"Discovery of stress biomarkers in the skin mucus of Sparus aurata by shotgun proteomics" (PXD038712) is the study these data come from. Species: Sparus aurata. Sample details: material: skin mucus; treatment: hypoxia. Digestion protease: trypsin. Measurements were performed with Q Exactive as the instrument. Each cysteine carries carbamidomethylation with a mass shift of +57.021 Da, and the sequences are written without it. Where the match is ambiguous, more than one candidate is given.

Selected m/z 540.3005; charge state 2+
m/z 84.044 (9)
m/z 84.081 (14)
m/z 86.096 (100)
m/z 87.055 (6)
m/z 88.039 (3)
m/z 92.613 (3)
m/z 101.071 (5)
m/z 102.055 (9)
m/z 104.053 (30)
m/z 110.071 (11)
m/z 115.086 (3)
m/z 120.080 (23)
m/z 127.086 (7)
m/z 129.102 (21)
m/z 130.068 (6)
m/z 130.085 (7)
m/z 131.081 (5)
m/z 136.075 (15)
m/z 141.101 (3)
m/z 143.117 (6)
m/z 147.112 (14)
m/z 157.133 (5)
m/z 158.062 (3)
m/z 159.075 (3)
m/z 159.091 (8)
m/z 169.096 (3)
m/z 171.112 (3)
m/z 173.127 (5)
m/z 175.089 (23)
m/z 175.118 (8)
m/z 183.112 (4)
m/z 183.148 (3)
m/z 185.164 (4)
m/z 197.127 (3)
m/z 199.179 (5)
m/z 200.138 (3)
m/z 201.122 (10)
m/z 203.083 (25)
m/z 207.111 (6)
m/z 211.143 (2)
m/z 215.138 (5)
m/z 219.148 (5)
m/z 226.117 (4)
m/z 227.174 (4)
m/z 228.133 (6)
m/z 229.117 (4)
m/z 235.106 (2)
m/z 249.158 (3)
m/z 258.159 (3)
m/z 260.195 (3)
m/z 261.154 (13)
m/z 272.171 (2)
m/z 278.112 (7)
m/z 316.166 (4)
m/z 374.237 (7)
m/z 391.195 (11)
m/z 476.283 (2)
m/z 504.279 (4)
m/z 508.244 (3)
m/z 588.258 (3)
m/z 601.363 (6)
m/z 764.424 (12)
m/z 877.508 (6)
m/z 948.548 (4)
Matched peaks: {"84.081": "imm. K-NH3", "86.096": "imm. L/I", "87.055": "imm. N", "104.053": "imm. M", "129.102": "y1-H2O", "130.085": "y1-NH3", "136.075": "imm. Y", "147.112": "y1", "175.089": "a2", "199.179": "internal IL-CO", "200.138": "internal NI-CO", "203.083": "b2", "227.174": "internal IL", "228.133": "internal NI", "261.154": "y2", "278.112": "internal YN", "316.166": "b3", "374.237": "y3", "391.195": "internal IYN", "504.279": "internal IYNI", "601.363": "y5", "764.424": "y6", "877.508": "y7", "948.548": "y8"}
Rank 1: MAIYNILNK (prob. 99%)
Elemental formula: C49H82N12O13S
Theoretical neutral mass: 1078.5845 Da
Matched intensity: 63%
Organism: Sparus aurata
Measured neutral mass: 1078.586 Da
Stretches of unproven order: N5-I6